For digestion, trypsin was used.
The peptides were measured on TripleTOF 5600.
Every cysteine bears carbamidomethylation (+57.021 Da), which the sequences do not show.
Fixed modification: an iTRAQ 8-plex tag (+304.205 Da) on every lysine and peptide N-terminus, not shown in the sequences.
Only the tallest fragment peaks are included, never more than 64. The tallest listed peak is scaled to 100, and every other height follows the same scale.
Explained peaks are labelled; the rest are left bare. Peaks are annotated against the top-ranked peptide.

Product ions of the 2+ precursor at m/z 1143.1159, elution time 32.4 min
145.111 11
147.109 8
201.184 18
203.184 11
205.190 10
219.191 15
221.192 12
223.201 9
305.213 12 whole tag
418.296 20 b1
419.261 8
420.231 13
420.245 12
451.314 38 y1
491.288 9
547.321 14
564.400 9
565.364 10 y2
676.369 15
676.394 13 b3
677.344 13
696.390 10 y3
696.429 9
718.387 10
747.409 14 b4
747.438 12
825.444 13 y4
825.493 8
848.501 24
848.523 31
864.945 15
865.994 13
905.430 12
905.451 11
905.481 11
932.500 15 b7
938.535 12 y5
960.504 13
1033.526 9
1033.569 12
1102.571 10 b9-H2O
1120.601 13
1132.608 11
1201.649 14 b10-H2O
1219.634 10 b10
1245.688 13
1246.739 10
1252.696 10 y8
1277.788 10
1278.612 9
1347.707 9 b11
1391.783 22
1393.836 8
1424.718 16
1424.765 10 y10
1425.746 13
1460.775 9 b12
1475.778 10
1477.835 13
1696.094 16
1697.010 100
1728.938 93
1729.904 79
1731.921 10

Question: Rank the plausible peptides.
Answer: LEEAGGATSVQIEMNK [near certain, 99%]